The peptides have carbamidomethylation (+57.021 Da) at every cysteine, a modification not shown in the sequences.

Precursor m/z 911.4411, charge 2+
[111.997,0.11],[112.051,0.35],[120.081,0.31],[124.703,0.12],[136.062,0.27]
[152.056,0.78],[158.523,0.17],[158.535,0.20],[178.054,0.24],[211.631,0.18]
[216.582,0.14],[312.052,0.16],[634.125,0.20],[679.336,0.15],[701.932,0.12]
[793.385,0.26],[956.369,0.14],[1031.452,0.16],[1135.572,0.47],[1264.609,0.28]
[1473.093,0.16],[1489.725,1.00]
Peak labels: 793.385 y6, 1135.572 y10, 1264.609 y11, 1489.725 y13, 120.081 imm(F)
Sequences that fit:
#1 FANPQEGSVVFDDQIR (confidence 0.90)
PTMs: none | Cleavages seen: 4 of 15 | Source protein: Glutamate--tRNA ligase (gltX, Q8XBN2) | Precursor neutral mass: 1820.868 Da | Residues whose order the peaks leave open: F1-N3, P4-Q5, G7-V10, F11-R16

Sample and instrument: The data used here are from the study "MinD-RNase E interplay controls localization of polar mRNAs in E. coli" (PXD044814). Taxonomy: Escherichia coli. Sample conditions: strain: chi1488 (minicell-producing); material: minicells (cell poles); extract: anti-GFP pull-down of MS2-GFP-bound RNA, on-bead tryptic digest. Peptides were generated by digestion with trypsin. Instrument for these spectra: Q Exactive Plus. Note that fragments of known charge are reported as if singly charged.